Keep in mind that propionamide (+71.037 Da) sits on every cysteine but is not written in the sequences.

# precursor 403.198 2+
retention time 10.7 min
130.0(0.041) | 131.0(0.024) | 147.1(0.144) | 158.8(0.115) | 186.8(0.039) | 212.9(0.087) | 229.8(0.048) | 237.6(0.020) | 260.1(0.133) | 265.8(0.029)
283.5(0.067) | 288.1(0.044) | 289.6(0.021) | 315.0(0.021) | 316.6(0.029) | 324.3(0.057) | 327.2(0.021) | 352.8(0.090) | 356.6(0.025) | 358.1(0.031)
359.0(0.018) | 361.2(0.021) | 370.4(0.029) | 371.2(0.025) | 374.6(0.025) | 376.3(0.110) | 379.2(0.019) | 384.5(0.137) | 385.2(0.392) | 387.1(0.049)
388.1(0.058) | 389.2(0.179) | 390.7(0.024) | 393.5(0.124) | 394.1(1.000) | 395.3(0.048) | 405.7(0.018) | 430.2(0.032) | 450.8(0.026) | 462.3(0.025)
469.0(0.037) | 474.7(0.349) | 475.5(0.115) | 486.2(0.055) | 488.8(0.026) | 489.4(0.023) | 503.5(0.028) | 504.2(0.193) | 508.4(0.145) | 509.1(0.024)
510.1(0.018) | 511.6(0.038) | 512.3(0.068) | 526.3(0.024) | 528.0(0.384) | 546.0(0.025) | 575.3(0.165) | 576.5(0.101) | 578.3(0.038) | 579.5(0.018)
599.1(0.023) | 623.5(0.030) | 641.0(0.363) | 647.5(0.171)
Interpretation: ETADELK, 0.98
Chemical formula: C33H56N8O15
Monoisotopic mass: 804.3865 Da
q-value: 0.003
From protein: Adenylyl-sulfate reductase subunit alpha (aprA, A0ABQ0E4A1)
Precursor neutral mass: 804.381 Da
Fragment matches:
mz,ion
147.1,y1 +K
260.1,y2 +L
389.2,y3 +E
504.2,y4 +D
575.3,y5 +A
486.2,y4-H2O
394.1,precursor-H2O 2+

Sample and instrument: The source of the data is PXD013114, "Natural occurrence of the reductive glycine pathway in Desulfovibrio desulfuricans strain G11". The sample material stems from Desulfovibrio falkowii. The sample: strain: G11 (DSM 7057); material: cells; medium: heterotrophic (acetate/H2/CO2/sulphate); time: late exponential phase. Digestion was done with trypsin. Instrument: LTQ Orbitrap (fragmentation by CID). Expect fragment mass errors of up to 0.5 m/z.